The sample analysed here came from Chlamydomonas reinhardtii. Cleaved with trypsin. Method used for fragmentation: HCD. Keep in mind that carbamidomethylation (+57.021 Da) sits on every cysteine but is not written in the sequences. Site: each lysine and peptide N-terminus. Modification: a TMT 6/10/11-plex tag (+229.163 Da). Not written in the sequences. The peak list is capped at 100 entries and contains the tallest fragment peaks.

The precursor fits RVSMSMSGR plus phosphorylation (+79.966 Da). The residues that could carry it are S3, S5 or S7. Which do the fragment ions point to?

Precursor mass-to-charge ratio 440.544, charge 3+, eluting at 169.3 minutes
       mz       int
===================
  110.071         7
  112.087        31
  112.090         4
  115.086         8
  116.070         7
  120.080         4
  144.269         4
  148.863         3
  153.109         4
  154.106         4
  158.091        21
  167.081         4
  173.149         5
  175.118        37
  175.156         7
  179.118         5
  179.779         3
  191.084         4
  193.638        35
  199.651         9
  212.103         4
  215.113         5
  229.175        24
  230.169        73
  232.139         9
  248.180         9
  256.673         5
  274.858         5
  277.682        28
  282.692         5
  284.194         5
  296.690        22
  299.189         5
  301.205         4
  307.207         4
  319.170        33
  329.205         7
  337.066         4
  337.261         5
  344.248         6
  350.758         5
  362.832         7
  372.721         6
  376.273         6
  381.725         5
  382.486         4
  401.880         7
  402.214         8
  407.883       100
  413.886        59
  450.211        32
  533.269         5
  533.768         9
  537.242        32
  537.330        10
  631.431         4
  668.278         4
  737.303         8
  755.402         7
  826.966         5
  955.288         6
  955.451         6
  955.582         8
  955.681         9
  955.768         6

S3 accounts for y5 at 537.242 and y6 at 668.278, which S5 cannot do. ion(s): y3 at 319.170, y4 at 450.211 and y5 at 537.242 | fits: S3 | does not fit: S7. RVS(+79.97)MSMSGR, modified at S3.

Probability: 0.99
Annotation:
  112.087 immonium R-NH3
  158.091 y1-NH3
  175.118 y1
  193.638 b1++
  215.113 y2-NH3
  230.169 whole tag
  232.139 y2
  277.682 b3-H3PO4++
  319.170 y3
  407.883 p-H3PO4+++
  450.211 y4
  537.242 y5
  668.278 y6
  737.303 y7-H3PO4